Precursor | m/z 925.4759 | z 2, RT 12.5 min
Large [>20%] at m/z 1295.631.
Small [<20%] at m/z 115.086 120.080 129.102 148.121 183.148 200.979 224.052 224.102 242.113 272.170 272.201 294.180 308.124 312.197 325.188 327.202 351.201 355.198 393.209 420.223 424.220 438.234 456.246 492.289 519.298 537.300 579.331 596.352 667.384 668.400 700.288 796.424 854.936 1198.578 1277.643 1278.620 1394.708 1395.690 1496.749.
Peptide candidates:
1) SGPLTVPSWEEAPQVPR [near certain]
Modifications: none
Calculated mass: 1848.9370 Da
Matched intensity: 75%
Order not shown by the fragments: S1-P3, S8-E10, P13-V15, P16-R17
Assignments: 224.102: b3-H2O, 242.113: b3, 272.170: y2, 325.188: int PQV, 327.202: a4, 355.198: b4, 438.234: b5-H2O, 456.246: b5, 537.300: b6-H2O, 579.331: y5-NH3, 596.352: y5, 667.384: y6, 700.288: int PSWEEA, 796.424: y7, 1198.578: y10, 1277.643: y11-H2O, 1278.620: y11-NH3, 1295.631: y11, 1394.708: y12

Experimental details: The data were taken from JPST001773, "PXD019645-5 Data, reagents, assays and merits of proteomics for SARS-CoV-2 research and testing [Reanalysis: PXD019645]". Proteins were proteolysed with trypsin. Spectra from Orbitrap Fusion Lumos.